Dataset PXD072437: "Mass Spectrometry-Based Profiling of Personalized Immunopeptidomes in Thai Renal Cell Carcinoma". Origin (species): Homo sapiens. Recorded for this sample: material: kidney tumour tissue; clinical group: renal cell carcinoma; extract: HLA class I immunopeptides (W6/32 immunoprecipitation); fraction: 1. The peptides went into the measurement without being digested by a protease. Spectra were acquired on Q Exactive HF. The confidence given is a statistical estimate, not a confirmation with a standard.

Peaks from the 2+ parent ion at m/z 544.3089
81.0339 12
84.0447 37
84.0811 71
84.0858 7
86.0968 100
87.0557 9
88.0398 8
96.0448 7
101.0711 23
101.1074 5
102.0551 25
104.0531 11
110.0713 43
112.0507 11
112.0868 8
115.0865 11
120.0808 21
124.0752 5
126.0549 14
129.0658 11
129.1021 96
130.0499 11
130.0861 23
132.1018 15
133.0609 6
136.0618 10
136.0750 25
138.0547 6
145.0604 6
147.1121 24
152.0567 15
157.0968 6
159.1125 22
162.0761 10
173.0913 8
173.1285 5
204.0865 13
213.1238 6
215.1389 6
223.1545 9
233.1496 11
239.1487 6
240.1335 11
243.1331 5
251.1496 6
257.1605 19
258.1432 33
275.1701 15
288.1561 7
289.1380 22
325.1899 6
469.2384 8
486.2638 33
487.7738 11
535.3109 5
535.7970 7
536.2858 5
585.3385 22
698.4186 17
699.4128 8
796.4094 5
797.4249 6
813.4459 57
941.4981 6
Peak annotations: [(84.04, "Imm-Q-NH3"), (84.08, "Imm-K-NH3"), (86.10, "Imm-L/I"), (88.04, "Imm-D"), (101.07, "Imm-Q"), (101.11, "Imm-K"), (112.09, "Imm-R-NH3"), (129.10, "y1-H2O"), (130.09, "y1-NH3"), (147.11, "y1"), (257.16, "y2-H2O"), (258.14, "y2-NH3"), (275.17, "y2"), (469.24, "b4-NH3"), (486.26, "b4"), (535.31, "parent-H2O++"), (535.80, "parent-NH3++"), (585.34, "b5"), (698.42, "b6"), (796.41, "b7-NH3"), (813.45, "b7"), (941.50, "b8")]
Proposed sequence: RITDVLDQK (confident)
Formula: C46H82N14O16
Calculated monoisotopic mass: 1086.6033 Da
Precursor mass error: -0.1 ppm
Share of listed intensity explained: 57%
Backbone bonds with an ion: 5 of 8
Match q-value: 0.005
Source protein: RUN and FYVE domain-containing protein 1 (RUFY1, Q96T51)
Protein positions: 300-308
Observed mass: 1086.603 Da
Residues whose order the peaks leave open: R1-D4